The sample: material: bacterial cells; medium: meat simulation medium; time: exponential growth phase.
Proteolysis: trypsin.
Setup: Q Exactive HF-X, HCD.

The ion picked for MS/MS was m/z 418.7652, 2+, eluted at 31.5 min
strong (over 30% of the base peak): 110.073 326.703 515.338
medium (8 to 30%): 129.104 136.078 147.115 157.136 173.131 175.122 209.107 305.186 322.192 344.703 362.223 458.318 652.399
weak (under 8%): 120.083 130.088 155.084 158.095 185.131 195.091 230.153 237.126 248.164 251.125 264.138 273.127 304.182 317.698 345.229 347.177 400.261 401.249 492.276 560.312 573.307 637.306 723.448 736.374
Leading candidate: LAHGLGIR
Confidence in the match: 99%
Modifications: none; Molecular formula: C37H65N13O9; Calculated mass: 835.5028 Da; Precursor mass error: +15.6 ppm; Cleavages seen: 6 of 7; Observed mass: 835.516 Da; Order taken from the database: G6-I7
Peak identities:
y6++: 326.703
y5: 515.338
immonium H: 110.073
y7++: 362.223
y6: 652.399
y1: 175.122
a2: 157.136
b3: 322.192
y4: 458.318
AH internal: 209.107
HG internal: 195.091
y3: 345.229
b3-H2O: 304.182
b2: 185.131
y1-NH3: 158.095